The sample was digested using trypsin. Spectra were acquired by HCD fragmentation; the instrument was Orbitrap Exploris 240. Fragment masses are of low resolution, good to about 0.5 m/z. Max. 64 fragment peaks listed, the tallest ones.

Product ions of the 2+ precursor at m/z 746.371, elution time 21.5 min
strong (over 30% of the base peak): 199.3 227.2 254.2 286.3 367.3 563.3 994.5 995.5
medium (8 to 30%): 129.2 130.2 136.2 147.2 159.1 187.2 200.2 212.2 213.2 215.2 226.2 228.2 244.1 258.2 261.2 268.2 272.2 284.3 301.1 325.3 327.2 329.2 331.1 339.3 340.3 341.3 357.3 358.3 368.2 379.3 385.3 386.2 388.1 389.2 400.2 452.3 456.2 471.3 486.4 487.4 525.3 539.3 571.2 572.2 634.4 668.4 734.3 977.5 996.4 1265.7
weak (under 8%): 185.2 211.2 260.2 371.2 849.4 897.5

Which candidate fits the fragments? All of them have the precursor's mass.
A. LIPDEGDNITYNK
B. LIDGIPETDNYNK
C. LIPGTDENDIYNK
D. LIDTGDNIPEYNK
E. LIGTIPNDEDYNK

Candidate E.

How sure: near certain
Annotated peaks:
mz,ion
129.2,y1-H2O
136.2,immonium Y
147.2,y1
199.3,a2
227.2,b2
261.2,y2
284.3,b3
357.3,a4
367.3,b4-H2O
385.3,b4
386.2,b4 isotope
539.3,y4
668.4,y5
897.5,y7
994.5,y8
995.5,y8 isotope
1265.7,y11